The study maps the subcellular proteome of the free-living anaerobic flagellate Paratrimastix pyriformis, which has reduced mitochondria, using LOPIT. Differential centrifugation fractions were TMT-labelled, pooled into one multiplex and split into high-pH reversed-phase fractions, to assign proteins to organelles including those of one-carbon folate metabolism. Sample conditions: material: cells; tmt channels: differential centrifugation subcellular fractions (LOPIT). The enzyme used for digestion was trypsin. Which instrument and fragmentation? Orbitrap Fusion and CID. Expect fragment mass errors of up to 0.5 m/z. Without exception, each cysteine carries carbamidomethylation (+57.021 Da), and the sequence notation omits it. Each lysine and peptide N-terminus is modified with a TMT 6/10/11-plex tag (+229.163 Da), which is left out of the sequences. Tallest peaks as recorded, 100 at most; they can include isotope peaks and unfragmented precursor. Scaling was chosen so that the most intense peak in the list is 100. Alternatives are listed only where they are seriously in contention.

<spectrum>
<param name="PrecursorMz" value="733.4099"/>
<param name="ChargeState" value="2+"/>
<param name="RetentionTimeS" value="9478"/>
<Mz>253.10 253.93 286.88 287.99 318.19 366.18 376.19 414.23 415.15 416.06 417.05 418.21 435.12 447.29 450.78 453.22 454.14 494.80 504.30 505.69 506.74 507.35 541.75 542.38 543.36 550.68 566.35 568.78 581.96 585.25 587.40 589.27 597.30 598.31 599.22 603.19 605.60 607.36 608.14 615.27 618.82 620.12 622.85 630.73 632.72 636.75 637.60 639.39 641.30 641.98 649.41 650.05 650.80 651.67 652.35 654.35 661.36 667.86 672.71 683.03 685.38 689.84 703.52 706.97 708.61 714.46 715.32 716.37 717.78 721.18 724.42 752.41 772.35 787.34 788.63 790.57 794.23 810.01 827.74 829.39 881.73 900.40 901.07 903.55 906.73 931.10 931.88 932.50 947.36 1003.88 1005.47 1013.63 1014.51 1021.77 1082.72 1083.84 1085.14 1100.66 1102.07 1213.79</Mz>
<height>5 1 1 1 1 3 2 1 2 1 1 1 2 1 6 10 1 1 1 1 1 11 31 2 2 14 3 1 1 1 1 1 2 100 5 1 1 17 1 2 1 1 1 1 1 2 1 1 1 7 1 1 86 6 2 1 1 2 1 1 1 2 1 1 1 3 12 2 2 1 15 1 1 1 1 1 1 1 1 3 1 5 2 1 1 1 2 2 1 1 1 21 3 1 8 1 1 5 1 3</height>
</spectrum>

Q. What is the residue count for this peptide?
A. It contains 12 residues.

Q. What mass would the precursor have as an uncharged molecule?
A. M = (m/z − 1.00728) × 2 = 1464.805 Da.

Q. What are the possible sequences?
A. ALSNVDALSLSF (confident)

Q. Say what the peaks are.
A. b4-NH3 (598.31), b8 (1013.63), parent-H2O(2+) (724.42), y4 (453.22), b9-H2O (1082.72), b4-NH3 13C (599.22), b9 (1100.66), b7 (900.40), y2 (253.10), b8 13C (1014.51), b5 (714.46), b6 (829.39), y5 (566.35), b10 (1213.79), y3 (366.18), b4-H2O (597.30), b4 (615.27), y4 13C (454.14), b9-H2O 13C (1083.84)

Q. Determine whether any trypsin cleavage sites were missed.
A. Zero missed sites.

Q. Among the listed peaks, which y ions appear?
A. y2, y3, y4 and y5.

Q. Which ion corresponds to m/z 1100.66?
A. m/z 1100.66, ion b9, the first 9 residues (ALSNVDALS), charge 1+.

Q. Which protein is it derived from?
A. PH domain-containing protein (PAPYR_4931, A0ABQ8UIS6), residues 93 to 104.